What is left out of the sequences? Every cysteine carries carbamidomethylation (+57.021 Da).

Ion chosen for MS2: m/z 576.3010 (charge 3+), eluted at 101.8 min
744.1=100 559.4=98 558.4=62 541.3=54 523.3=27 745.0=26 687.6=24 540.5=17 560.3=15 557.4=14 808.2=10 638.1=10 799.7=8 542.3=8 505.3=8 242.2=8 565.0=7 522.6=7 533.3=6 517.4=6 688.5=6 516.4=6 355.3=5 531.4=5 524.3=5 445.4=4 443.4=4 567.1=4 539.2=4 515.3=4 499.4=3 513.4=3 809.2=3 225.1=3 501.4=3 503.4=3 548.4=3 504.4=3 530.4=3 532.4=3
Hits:
- AGEQRAGSEVISRGGPR (0.90)
Modifications: none
Formula: C69H119N27O25
Calculated monoisotopic mass: 1725.8870 Da
Precursor mass error: -3.4 ppm
Share of listed intensity explained: 1%
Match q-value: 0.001
From protein: TRIO and F-actin-binding protein (TRIOBP, Q9H2D6)
Location: 1918-1934
Neutral mass: 1725.881 Da
Fragment annotation:
744.1=100[unknown] 559.4=98[unknown] 558.4=62[unknown] 541.3=54[unknown] 523.3=27[unknown] 745.0=26[unknown] 687.6=24[unknown] 540.5=17[unknown] 560.3=15[unknown] 557.4=14[unknown] 808.2=10[unknown] 638.1=10[unknown] 799.7=8[y15++] 542.3=8[unknown] 505.3=8[unknown] 242.2=8[unknown] 565.0=7[unknown] 522.6=7[unknown] 533.3=6[unknown] 517.4=6[unknown] 688.5=6[unknown] 516.4=6[unknown] 355.3=5[unknown] 531.4=5[unknown] 524.3=5[unknown] 445.4=4[unknown] 443.4=4[unknown] 567.1=4[unknown] 539.2=4[unknown] 515.3=4[unknown] 499.4=3[unknown] 513.4=3[unknown] 809.2=3[unknown] 225.1=3[unknown] 501.4=3[unknown] 503.4=3[unknown] 548.4=3[unknown] 504.4=3[unknown] 530.4=3[unknown] 532.4=3[unknown]

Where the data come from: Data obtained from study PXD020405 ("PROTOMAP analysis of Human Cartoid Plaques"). The sample derives from Homo sapiens. Experimental condition: material: carotid atherosclerotic plaque tissue; clinical group: carotid atherosclerosis; method: SDS-PAGE in-gel tryptic digest, label-free LC-MS/MS; fraction: gel band 16. Peptides were produced with trypsin as the protease. Peptides were fragmented with CID. Fragment m/z values are accurate only to about 0.5.